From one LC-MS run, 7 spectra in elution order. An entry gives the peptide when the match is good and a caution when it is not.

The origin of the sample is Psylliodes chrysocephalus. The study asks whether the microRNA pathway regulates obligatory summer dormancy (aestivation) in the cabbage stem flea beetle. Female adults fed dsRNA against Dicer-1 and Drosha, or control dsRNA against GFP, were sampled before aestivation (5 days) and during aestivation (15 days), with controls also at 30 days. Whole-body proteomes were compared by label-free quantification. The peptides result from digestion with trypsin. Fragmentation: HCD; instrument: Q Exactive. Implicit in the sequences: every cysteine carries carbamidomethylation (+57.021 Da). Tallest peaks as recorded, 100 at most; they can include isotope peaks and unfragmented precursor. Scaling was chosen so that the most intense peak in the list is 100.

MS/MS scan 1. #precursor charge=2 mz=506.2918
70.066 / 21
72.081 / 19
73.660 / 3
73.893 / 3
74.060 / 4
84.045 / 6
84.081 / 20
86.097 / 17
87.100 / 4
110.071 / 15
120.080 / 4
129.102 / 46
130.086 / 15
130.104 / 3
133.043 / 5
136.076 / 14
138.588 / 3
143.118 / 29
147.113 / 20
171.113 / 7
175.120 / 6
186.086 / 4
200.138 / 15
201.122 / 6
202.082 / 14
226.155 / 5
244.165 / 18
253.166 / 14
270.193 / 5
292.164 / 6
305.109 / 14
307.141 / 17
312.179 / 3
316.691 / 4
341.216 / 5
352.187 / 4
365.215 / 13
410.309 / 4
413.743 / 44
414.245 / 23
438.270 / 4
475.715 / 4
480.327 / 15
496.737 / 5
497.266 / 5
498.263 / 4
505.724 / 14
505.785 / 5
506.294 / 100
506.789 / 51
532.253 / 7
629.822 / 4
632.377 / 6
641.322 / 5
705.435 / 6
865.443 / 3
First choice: IRPLPQCK
Estimated probability: 70%
Alternative assignments: something else - 30%
Peak identities:
m/z 129.102: y1-H2O
m/z 70.066: immonium P
m/z 147.113: y1
m/z 84.081: immonium K-NH3
m/z 307.141: y2
m/z 86.097: immonium L/I
m/z 480.327: b4
m/z 130.086: y1-NH3
m/z 253.166: b2-NH3
m/z 532.253: y4
m/z 705.435: b6
m/z 84.045: immonium Q-NH3
m/z 133.043: immonium C(cam)
m/z 270.193: b2
m/z 87.100: immonium L/I isotope
m/z 130.104: y1-H2O isotope
Looks chimeric with: GGAPPPPPPPK, 2+, precursor 506.29. Ions: b3 186.086, y2 244.165, y3 341.216, y4 438.270, y6 632.377

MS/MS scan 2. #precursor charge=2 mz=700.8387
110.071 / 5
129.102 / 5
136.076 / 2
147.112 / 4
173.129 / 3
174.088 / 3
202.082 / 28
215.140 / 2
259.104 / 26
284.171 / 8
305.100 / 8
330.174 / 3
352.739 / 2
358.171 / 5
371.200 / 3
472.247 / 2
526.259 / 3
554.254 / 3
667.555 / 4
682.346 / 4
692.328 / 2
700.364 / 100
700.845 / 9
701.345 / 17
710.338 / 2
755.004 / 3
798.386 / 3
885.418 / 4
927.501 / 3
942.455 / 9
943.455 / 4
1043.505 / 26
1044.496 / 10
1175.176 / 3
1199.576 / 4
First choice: NSGVTGSSSQYSVK
Estimated probability: 95%
Alternative assignments: -
Peak identities:
m/z 202.082: b2
m/z 1043.505: y10
m/z 259.104: b3
m/z 942.455: y9
m/z 129.102: y1-H2O
m/z 358.171: b4
m/z 1199.576: y12
m/z 943.455: y9 isotope
m/z 147.112: y1
m/z 885.418: y8
m/z 330.174: a4
m/z 174.088: a2
m/z 798.386: y7
m/z 692.328: parent-NH3++
m/z 136.076: immonium Y

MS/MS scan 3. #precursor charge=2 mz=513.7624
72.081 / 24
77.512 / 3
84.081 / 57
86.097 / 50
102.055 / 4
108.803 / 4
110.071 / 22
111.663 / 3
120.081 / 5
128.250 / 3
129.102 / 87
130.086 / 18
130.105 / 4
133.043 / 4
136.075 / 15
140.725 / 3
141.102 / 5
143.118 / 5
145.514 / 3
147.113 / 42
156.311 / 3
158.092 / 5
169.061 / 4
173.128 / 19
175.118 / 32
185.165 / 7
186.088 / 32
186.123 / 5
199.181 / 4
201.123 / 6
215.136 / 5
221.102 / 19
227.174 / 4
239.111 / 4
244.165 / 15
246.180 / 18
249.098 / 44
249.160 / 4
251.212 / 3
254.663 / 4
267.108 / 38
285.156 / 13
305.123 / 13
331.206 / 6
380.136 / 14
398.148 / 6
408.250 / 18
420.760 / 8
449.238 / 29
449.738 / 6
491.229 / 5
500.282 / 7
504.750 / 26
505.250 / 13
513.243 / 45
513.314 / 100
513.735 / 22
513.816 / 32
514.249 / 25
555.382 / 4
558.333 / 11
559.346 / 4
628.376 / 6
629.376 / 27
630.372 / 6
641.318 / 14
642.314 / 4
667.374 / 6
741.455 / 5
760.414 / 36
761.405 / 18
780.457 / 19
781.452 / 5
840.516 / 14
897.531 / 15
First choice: EHMANLGVR
Estimated probability: 95%
Alternative assignments: -
Peak identities:
m/z 86.097: immonium L/I
m/z 249.098: b2-H2O
m/z 267.108: b2
m/z 760.414: y7
m/z 175.118: y1
m/z 449.238: y8++
m/z 629.376: y6
m/z 504.750: parent-H2O++
m/z 72.081: immonium V
m/z 110.071: immonium H
m/z 380.136: b3-H2O
m/z 505.250: parent-H2O++ isotope
m/z 285.156: internal NLG
m/z 558.333: y5
m/z 331.206: y3
m/z 398.148: b3
m/z 449.738: y8++ isotope
m/z 158.092: y1-NH3
m/z 102.055: a1
m/z 239.111: a2
Looks chimeric with: KGPSTPVIVK, 2+, precursor 513.32. Ions: y1 147.113, b2 186.123, y2 246.180, y5 555.382, b7 667.374, b8 780.457, y8 840.516

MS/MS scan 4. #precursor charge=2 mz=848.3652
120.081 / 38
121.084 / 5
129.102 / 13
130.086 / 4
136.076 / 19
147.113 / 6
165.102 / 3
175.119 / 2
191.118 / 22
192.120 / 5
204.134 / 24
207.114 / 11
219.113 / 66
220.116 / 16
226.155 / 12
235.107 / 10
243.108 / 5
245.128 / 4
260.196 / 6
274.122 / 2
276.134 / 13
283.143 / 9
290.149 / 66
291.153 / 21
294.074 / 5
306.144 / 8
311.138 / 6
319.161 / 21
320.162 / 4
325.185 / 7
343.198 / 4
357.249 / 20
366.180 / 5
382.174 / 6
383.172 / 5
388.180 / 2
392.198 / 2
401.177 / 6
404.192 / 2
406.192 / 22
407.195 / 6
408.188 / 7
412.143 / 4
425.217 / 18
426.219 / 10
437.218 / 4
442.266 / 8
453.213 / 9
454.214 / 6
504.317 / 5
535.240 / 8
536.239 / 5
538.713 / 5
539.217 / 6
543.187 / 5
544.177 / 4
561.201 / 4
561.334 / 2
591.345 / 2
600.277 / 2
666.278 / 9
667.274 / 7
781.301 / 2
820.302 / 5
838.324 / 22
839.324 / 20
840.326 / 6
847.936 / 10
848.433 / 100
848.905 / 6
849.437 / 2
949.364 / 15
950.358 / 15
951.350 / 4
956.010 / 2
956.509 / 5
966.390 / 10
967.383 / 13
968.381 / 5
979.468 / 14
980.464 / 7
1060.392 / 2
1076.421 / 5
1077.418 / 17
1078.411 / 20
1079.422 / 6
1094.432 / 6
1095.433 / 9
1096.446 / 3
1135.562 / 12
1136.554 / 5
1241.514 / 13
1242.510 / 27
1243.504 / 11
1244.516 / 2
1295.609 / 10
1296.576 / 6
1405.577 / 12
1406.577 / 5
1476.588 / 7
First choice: not identified
Part of the spectrum fits: GTNQCGVSDDASFPKL, 2+, precursor 848.39. Ions: y2 260.196, y3 357.249, b4 401.177, y4 504.317, y9 979.468, y11 1135.562

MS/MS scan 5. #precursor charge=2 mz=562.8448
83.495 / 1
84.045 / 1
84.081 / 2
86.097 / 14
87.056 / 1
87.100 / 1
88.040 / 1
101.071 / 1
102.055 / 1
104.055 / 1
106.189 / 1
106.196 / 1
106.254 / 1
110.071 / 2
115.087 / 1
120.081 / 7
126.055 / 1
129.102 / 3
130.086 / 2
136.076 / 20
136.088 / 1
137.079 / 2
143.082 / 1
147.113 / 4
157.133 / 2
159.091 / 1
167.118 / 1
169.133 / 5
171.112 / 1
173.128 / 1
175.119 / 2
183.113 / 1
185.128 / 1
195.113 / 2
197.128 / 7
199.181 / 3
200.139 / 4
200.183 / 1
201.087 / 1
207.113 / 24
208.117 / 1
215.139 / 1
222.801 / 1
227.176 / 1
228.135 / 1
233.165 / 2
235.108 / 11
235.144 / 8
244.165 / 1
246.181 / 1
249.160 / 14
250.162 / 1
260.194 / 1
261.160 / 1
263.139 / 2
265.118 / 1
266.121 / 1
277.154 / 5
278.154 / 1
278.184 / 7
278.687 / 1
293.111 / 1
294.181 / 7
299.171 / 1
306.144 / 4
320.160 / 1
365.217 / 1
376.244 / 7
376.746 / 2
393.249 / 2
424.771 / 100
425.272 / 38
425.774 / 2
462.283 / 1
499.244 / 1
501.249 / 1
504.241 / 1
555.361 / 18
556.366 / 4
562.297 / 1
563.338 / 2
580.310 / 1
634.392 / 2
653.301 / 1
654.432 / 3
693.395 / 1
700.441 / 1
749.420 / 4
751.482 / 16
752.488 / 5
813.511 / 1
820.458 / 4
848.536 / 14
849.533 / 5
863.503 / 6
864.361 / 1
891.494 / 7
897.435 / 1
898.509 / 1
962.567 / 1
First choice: LYPPVPVIAR
Estimated probability: 85%
Alternative assignments: something else - 15%
Peak identities:
m/z 424.771: y8++
m/z 425.272: y8++ isotope
m/z 136.076: immonium Y
m/z 555.361: y5
m/z 751.482: y7
m/z 86.097: immonium L/I
m/z 249.160: a2
m/z 848.536: y8
m/z 278.184: y5++
m/z 294.181: internal PPV
m/z 197.128: internal PV
m/z 376.244: y7++
m/z 849.533: y8 isotope
m/z 169.133: internal PV-CO
m/z 752.488: y7 isotope
m/z 277.154: b2
m/z 556.366: y5 isotope
m/z 654.432: y6
m/z 175.119: y1
m/z 393.249: internal PVPV
m/z 376.746: y7++ isotope
m/z 157.133: internal IA-CO
m/z 137.079: immonium Y isotope
m/z 195.113: internal PP
m/z 425.774: y8++ 2nd isotope
m/z 185.128: internal IA
m/z 250.162: a2 isotope
m/z 87.100: immonium L/I isotope
m/z 278.687: y5++ isotope
m/z 278.154: b2 isotope
m/z 167.118: internal PP-CO

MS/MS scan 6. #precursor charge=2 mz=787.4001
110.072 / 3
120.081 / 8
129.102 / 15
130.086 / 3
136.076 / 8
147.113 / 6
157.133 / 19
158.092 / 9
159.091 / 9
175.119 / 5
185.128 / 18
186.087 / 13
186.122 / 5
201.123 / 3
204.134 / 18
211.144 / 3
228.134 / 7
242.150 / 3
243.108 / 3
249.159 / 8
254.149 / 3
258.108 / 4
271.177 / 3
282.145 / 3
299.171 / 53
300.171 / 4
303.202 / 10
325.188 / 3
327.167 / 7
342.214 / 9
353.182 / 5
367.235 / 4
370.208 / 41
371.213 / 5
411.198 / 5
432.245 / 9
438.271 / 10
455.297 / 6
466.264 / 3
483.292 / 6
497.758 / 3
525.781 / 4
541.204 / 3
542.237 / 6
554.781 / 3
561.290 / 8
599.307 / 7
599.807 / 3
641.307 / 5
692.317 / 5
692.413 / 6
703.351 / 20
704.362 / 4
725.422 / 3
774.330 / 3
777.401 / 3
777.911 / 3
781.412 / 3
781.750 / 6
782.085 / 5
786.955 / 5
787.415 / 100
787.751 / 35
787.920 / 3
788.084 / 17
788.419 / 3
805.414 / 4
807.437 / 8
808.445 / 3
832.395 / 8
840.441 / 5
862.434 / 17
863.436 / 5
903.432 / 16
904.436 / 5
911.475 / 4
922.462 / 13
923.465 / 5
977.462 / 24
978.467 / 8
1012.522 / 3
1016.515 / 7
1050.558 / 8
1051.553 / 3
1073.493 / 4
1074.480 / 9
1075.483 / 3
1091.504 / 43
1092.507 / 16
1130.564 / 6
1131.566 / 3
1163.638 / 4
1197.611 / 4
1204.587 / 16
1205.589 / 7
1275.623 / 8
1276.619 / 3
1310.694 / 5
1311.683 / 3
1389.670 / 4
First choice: unidentified

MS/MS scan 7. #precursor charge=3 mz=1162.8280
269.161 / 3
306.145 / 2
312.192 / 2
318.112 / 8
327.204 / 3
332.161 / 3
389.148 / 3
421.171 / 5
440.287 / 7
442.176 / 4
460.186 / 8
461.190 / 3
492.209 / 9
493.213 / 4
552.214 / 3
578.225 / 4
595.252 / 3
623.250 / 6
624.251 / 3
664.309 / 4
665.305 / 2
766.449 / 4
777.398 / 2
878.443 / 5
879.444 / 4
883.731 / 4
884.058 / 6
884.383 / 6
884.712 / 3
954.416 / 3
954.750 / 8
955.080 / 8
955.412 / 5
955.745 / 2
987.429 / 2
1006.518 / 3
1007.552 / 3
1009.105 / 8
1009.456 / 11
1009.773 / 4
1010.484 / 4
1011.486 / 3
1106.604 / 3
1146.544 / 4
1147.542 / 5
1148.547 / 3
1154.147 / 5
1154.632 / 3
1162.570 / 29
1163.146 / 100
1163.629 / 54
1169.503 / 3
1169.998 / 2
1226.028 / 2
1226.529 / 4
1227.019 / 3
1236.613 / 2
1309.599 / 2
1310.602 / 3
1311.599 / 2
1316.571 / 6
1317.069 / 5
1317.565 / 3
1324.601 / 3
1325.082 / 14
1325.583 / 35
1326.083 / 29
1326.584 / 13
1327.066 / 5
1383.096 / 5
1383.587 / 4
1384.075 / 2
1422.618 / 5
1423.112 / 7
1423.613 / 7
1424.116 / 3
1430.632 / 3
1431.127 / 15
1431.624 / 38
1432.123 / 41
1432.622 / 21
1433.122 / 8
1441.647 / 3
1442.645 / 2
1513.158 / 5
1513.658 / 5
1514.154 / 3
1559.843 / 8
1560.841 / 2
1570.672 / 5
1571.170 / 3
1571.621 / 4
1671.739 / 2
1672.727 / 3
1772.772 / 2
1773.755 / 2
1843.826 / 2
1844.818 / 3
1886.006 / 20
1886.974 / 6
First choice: none found